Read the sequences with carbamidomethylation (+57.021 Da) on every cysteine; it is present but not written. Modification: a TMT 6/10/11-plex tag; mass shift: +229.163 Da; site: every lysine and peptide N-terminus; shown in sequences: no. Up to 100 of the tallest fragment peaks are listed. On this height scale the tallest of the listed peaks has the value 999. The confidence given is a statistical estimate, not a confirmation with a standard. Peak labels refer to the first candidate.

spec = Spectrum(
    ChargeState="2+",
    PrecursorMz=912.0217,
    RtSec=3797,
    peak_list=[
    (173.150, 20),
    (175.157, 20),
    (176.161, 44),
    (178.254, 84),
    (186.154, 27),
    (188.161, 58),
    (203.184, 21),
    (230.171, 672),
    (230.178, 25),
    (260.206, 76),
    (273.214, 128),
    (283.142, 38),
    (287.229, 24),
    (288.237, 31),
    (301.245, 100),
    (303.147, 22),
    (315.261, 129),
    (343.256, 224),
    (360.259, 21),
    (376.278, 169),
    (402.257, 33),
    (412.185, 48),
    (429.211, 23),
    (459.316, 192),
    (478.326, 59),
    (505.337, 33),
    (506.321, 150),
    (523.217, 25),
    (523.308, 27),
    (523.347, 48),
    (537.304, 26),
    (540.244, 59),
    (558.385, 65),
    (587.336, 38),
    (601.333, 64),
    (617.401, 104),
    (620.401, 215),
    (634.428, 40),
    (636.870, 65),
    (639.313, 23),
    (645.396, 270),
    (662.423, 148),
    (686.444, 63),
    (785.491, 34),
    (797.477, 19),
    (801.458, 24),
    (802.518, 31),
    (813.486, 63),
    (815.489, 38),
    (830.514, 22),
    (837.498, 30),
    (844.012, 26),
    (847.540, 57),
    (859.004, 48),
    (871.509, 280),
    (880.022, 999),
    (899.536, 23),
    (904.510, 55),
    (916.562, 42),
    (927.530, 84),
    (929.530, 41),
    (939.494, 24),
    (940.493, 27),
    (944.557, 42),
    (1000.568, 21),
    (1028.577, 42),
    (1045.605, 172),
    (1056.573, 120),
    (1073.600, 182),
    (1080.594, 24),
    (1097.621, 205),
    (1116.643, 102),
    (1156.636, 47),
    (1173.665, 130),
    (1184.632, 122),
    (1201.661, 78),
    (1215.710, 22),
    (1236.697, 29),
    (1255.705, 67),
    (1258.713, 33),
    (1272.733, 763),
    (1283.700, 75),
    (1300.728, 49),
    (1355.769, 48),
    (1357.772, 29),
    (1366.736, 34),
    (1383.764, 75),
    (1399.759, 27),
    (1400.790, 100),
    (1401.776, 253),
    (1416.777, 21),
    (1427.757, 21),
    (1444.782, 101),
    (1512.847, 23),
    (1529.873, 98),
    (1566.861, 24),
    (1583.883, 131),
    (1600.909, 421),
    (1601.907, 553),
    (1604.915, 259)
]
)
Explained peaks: {"880.022": "prec-CH4SO^2", "1272.733": "a9", "230.171": "intact tag", "645.396": "b3-NH3", "343.256": "b1", "1097.621": "y8-CH4SO", "459.316": "y2-CH4SO", "1073.600": "b7", "1045.605": "a7", "376.278": "y1", "506.321": "b2", "662.423": "b3", "1173.665": "a8", "315.261": "a1", "1184.632": "b8-NH3", "1056.573": "b7-NH3", "927.530": "b6-NH3", "1201.661": "b8", "1283.700": "b9-NH3", "1383.764": "b10-CH4SO", "558.385": "y3-CH4SO", "601.333": "b8^2", "686.444": "y4-CH4SO", "813.486": "b5-NH3", "540.244": "int PANEQ", "478.326": "a2", "1300.728": "b9", "412.185": "int PANE", "944.557": "b6", "916.562": "a6", "929.530": "y6-CH4SO", "634.428": "a3", "815.489": "y5-CH4SO", "283.142": "int PAN", "802.518": "a5", "537.304": "b7^2", "639.313": "int PANEQV", "830.514": "b5", "1000.568": "y7-CH4SO"}
Peptide matches:
- LYRPANEQVM[+15.9949]K	0.99
Elemental formula: C75[13C]8H137N19[15N]2O22S
Share of listed intensity explained: 56%
Bond coverage: 9 of 10
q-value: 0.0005
Stretches of unproven order: P4-A5

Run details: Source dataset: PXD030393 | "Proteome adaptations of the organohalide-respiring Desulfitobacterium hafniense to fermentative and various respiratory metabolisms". Organism(s): Desulfitobacterium hafniense DCB-2. Sample details: strain: DCB-2; material: cells; extract: OFF-Gel peptide fraction; fraction: 12. The proteins were cleaved with trypsin. Acquired on Orbitrap Fusion Lumos with HCD.